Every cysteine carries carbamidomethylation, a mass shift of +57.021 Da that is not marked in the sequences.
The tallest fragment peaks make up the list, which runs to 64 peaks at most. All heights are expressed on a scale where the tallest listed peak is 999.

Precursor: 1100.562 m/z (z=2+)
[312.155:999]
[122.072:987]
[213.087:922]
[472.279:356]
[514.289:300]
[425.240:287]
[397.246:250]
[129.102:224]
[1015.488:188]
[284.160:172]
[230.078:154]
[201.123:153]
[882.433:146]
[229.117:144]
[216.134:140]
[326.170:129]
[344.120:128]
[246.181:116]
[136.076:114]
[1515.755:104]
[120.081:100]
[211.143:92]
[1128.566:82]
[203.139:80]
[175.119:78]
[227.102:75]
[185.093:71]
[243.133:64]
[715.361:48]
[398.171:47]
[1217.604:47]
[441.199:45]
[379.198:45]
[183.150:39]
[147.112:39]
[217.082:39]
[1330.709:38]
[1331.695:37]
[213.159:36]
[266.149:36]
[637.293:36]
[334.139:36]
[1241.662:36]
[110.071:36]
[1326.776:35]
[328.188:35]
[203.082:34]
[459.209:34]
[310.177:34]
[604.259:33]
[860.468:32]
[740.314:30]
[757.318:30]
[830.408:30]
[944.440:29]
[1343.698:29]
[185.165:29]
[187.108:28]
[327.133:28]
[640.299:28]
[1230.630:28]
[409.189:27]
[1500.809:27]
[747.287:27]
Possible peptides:
  DNNLDQGLIEEVTTSVPEVK (prob. 70%)
  none of these (prob. 30%)
Observed mass: 2199.109 Da
Assigned peaks: y1-H2O at 129.10; y1 at 147.11; b2 at 230.08; y2 at 246.18; b3 at 344.12; y4 at 472.28; b7 at 757.32; y8 at 860.47; y11 at 1217.60; y12 at 1330.71; y14 at 1500.81

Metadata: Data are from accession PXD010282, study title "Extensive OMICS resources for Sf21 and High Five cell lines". Species in the dataset: Spodoptera frugiperda and Trichoplusia ni. Recorded for this sample: strain: Sf21; material: cells; extract: tryptic peptides, high pH reversed-phase prefractionated; method: MaxQuant Andromeda peak list, HCD FTMS. The proteins underwent trypsin digestion. Where isotope peaks gave a fragment's charge, it was converted to its singly charged m/z.